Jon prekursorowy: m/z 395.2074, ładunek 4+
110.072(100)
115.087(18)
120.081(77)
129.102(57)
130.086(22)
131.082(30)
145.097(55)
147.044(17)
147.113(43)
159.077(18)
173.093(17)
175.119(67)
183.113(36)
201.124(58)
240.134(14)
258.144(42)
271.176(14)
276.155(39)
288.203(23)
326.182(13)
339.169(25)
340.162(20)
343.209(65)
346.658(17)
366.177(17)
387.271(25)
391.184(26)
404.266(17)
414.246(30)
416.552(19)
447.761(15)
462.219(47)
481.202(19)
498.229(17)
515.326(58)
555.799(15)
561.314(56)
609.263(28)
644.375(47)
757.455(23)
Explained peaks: y1 175.119 | y2 288.203 | y3 387.271 | y4 515.326 | y5 644.375 | y6 757.455 | y7++ 447.761 | y9++ 555.799 | y10+++ 416.552 | b2 173.093 | y2-NH3 271.176 | a2 145.097 | Imm-H 110.072
Best hit: TASAHSEHLEQVIR
Estimated confidence: confident
Modified residues: none; Chemical formula: C66H108N22O23; Mass error: +3.0 ppm; Intensity explained: 35%; Bond coverage: 10 of 13; From protein: MICOS complex subunit MIC60-1 (immt-1, Q22505); Organism: Caenorhabditis elegans; Measured neutral mass: 1576.800 Da

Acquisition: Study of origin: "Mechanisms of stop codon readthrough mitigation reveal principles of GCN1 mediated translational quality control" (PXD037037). Organisms in this study: Caenorhabditis elegans and Homo sapiens. The proteins were cleaved with trypsin. Precursors were fragmented using HCD; instrument: Q Exactive HF.